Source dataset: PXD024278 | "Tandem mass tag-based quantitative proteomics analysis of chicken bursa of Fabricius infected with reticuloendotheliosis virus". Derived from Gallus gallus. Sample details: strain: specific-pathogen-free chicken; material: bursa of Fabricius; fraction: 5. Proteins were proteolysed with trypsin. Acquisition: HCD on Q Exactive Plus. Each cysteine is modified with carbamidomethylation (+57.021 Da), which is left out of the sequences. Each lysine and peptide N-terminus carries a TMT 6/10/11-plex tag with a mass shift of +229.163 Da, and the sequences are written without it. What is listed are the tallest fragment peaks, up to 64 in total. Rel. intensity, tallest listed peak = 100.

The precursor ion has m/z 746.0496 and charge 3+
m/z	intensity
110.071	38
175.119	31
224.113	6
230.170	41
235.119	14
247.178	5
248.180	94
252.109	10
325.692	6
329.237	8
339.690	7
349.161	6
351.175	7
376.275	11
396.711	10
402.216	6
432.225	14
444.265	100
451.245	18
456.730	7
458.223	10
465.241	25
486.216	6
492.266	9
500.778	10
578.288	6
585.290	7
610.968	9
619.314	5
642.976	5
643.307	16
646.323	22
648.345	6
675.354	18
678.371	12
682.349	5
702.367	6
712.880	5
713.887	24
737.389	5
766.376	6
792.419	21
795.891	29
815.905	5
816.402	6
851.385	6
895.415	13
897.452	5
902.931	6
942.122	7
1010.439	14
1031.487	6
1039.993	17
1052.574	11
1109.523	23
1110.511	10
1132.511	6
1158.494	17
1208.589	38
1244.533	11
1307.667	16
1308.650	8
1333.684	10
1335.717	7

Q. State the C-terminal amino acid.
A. R, arginine.

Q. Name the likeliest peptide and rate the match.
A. VDPHNHVVVDEFQNTTR
Assignment confidence: 99%

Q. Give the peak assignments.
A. 175.119 (y(1)+), 619.314 (y(5)+), 766.376 (y(6)+), 895.415 (y(7)+), 1010.439 (y(8)+), 1109.523 (y(9)+), 1208.589 (y(10)+), 1307.667 (y(11)+), 329.237 (b(1)+), 444.265 (b(2)+), 678.371 (b(4)+), 339.690 (b(4)++), 792.419 (b(5)+), 396.711 (b(5)++), 465.241 (b(6)++), 456.730 (b(6)-NH3++), 349.161 (int(PHN)), 351.175 (int(NHV)), 486.216 (int(PHNH)), 585.290 (int(PHNHV)), 110.071 (imm. H), 230.170 (cleaved tag)

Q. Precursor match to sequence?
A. By calculation the m/z is 746.0485, which means an error of +1.5 ppm.